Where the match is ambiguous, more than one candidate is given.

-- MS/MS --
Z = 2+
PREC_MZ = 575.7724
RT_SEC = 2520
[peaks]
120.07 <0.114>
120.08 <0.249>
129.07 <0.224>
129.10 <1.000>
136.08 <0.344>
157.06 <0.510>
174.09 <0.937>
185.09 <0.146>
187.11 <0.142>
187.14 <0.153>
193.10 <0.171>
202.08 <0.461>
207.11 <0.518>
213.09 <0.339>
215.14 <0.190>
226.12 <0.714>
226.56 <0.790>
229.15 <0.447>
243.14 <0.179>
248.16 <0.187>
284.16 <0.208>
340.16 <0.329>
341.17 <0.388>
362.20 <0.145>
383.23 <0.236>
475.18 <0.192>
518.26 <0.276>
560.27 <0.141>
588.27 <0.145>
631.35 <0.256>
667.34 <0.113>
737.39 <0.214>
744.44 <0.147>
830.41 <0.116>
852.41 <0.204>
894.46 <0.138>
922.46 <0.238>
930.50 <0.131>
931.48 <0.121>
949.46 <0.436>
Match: NSPDFDLNKT - 99%
Elemental formula: C49H75N13O19 | Mass error: +0.0 ppm | Matched intensity: 27% | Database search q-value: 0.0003 | Source protein: Transcriptional regulator (Ferpe_0965, H9UC32) | Species: Fervidobacterium pennivorans | Order taken from the database: N1-S2, F5-L7
Identified fragments: 120.07 is y1+ +T, 248.16 is y2+ +K, 362.20 is y3+ +N, 737.39 is y6+ +FDL, 852.41 is y7+ +D, 949.46 is y8+ +P, 202.08 is b2+ +NS, 174.09 is a2+, 475.18 is internal PDFD, 588.27 is internal PDFDL, 120.08 is immonium F

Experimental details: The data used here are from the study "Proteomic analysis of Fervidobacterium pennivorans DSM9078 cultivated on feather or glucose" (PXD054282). Organism of origin: Fervidobacterium pennivorans DSM 9078. Peptides were produced with trypsin as the protease. Which instrument? Orbitrap Exploris 480.